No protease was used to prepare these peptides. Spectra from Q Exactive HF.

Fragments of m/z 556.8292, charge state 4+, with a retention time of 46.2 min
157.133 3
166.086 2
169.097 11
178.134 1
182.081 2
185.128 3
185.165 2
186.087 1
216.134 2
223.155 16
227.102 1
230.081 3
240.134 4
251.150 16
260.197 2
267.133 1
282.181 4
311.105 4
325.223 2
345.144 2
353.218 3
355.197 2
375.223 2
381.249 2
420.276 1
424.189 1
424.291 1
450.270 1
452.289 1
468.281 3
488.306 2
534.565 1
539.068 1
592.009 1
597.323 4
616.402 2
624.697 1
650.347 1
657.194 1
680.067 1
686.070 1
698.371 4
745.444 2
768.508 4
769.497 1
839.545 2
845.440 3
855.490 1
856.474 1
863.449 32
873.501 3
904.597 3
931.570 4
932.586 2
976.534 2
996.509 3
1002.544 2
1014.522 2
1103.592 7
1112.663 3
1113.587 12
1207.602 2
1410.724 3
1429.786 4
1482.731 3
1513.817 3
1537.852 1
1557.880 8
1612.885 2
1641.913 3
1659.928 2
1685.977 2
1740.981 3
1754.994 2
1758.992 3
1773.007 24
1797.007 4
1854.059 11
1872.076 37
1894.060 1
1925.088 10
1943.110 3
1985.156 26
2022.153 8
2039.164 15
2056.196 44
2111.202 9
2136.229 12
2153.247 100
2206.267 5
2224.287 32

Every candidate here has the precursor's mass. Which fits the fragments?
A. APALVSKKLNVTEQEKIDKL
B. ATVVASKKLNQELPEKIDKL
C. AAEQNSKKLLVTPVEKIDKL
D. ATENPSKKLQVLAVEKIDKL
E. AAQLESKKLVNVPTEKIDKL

The answer is APALVSKKLNVTEQEKIDKL, option A. Matched b and y ions: 22 for A, 7 for B, 7 for C, 7 for D and 7 for E.

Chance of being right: 99%
Peak annotations: 157.13 (int. AL-CO); 169.10 (b2); 185.13 (int. AL); 216.13 (int. SK); 240.13 (b3); 260.20 (y2); 282.18 (int. PAL); 325.22 (a4); 353.22 (b4); 375.22 (y3); 381.25 (int. PALV); 424.29 (a5); 452.29 (b5); 468.28 (int. PALVS); 488.31 (y4); 539.07 (y19++++); 616.40 (y5); 624.70 (y16+++); 650.35 (y11-NH3++); 686.07 (y18+++); 745.44 (y6); 855.49 (y7-H2O); 856.47 (y7-NH3); 873.50 (y7); 1002.54 (y8); 1103.59 (y9); 1429.79 (y12); 1557.88 (y13); 1685.98 (y14); 1754.99 (y15-H2O); 1773.01 (y15); 1854.06 (y16-H2O); 1872.08 (y16); 1985.16 (y17); 2039.16 (y18-NH3); 2056.20 (y18); 2136.23 (y19-NH3); 2153.25 (y19); 2224.29 (prec)